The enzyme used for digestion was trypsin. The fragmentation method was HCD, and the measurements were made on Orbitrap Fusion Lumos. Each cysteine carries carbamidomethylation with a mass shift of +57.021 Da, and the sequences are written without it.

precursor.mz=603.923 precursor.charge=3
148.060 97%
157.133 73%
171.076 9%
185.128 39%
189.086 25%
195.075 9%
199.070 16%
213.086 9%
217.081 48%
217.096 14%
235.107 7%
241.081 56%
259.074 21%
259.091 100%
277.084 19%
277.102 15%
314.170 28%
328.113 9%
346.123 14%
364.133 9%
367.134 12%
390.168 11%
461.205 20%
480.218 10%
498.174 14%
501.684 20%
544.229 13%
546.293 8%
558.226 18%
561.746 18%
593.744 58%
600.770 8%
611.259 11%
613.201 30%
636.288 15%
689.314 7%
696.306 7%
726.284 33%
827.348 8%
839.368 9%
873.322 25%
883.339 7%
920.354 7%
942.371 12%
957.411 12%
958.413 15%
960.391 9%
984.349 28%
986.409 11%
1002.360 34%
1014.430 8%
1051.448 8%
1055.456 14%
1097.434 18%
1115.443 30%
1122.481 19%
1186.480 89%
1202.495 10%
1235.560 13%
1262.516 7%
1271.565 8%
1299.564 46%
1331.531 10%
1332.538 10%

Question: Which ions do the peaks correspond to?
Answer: 148.060 = y1, 157.133 = a2, 185.128 = b2, 189.086 = int(SE-CO), 199.070 = int(SE-H2O), 217.081 = int(SE), 217.096 = int(FS-H2O), 235.107 = int(FS), 259.074 = int(EM[Oxidation]-H2O), 259.091 = y2-H2O, 277.084 = int(EM[Oxidation]), 277.102 = y2, 314.170 = b3, 346.123 = y3-H2O, 364.133 = y3, 367.134 = int(HGGD), 390.168 = int(LEM[Oxidation]), 461.205 = b4, 593.744 = b11²⁺, 689.314 = b6, 957.411 = b8, 1014.430 = b9, 1122.481 = b11-CH4SO, 1186.480 = b11, 1235.560 = b12-CH4SO, 1271.565 = a12, 1299.564 = b12

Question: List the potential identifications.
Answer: ALEM[Oxidation]IDMHGGDLFSEE
Probability: 0.98

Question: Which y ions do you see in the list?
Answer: y1, y2 and y3.

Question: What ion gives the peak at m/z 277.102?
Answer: The m/z 277.102 peak is y2, meaning the last 2 residues (EE), charge 1+.

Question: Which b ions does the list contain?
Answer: b2, b3, b4, b6, b8, b9, b11 and b12.

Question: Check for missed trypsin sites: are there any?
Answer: No missed sites.